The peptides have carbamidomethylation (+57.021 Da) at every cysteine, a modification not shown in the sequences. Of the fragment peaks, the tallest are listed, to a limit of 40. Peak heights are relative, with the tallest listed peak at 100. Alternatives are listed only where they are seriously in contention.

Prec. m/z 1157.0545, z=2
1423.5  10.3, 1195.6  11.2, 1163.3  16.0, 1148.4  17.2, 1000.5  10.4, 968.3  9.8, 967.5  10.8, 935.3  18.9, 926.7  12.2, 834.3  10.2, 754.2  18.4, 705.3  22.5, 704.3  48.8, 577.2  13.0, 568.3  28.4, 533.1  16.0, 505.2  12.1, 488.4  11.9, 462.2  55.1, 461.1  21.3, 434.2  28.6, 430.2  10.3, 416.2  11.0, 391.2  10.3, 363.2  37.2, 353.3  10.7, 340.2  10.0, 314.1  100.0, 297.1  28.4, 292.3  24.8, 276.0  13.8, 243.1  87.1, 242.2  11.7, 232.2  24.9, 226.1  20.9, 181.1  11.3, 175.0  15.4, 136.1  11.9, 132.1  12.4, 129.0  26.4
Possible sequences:
1) NQAFKN[Deamidated]GEFIEVTEKDTEGR - 95%
Modified residues: deamidation on N6; Chemical formula: C99H153N27O37; Mass error: +1.0 ppm; Cleavages seen: 11 of 19; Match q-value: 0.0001
Assigned peaks: 175.0 (y1), 232.2 (y2), 462.2 (y4), 577.2 (y5), 705.3 (y6), 834.3 (y7), 935.3 (y8), 1000.5 (y17^2), 243.1 (b2), 314.1 (b3), 461.1 (b4), 704.3 (b6), 226.1 (b2-NH3), 297.1 (b3-NH3)

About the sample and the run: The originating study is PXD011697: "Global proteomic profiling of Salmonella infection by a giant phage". Organism: Salmonella phage SPN3US. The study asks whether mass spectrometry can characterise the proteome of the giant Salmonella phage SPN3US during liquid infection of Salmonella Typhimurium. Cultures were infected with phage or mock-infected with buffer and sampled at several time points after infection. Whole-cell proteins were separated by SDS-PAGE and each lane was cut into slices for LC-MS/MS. The sample: material: cells; medium: M9CA medium with glucose. Proteolytic enzyme: trypsin. Instrument: Orbitrap Fusion Lumos. Fragment masses are of low resolution, good to about 0.5 m/z.